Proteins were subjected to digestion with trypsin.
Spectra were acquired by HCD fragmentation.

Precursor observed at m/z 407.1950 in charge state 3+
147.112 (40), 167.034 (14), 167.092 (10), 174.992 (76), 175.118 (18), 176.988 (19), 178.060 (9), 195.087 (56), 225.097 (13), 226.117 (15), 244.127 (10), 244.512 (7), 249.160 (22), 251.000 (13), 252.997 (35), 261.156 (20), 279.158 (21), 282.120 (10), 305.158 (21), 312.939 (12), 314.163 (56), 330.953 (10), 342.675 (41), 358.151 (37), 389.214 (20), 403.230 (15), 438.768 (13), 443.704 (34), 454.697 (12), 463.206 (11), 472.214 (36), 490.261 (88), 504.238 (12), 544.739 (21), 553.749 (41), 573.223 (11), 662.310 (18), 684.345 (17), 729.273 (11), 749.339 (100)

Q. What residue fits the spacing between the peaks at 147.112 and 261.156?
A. Subtraction gives 114.044, which matches the residue mass of asparagine (N) (114.043).

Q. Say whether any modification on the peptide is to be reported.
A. The answer is no.

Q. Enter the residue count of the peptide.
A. 12 residues long.

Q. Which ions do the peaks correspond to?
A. 147.112 y1+ +K, 261.156 y2+ +N, 389.214 y4+ +GA, 504.238 y5+ +D, 662.310 y7+ +SA, 749.339 y8+ +S, 443.704 y9++ +H, 472.214 y10++ +G, 553.749 y11++ +Y, 244.127 y2-NH3+, 463.206 y10-H2O++, 544.739 y11-H2O++, 249.160 a2+, 282.120 GHS internal, 358.151 YGH internal

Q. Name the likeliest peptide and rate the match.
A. LYGHSSADGANK (0.99)

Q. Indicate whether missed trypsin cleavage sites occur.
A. No missed sites.

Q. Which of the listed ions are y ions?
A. y1, y2, y4, y5, y7, y8, y9, y10 and y11.